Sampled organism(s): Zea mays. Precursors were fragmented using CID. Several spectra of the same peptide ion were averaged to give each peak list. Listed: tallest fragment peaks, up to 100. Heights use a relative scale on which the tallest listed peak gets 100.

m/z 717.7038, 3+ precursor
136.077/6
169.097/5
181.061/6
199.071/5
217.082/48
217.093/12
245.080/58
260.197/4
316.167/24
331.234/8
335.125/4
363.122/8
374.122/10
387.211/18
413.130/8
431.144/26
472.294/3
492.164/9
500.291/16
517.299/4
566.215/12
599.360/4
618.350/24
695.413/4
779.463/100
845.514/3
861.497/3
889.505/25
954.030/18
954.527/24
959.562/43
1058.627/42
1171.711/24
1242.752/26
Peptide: DEEGYPAFALVNKVTGEALK
Probability correct: 99%
Other possibilities: none found
Elemental formula: C97H151N23O32
What each peak is: immonium Y at 136.077; int. PA at 169.097; a2 at 217.082; b2 at 245.080; y2 at 260.197; int. PAF at 316.167; y3 at 331.234; b3 at 374.122; int. PAFA at 387.211; b4-H2O at 413.130; b4 at 431.144; int. PAFAL at 500.291; y5 at 517.299; int. PAFALV at 599.360; y6 at 618.350; y13++ at 695.413; y15++ at 779.463; y8 at 845.514; y17++ at 889.505; y18++ at 954.030; y18++ 13C at 954.527; y9 at 959.562; y10 at 1058.627; y11 at 1171.711; y12 at 1242.752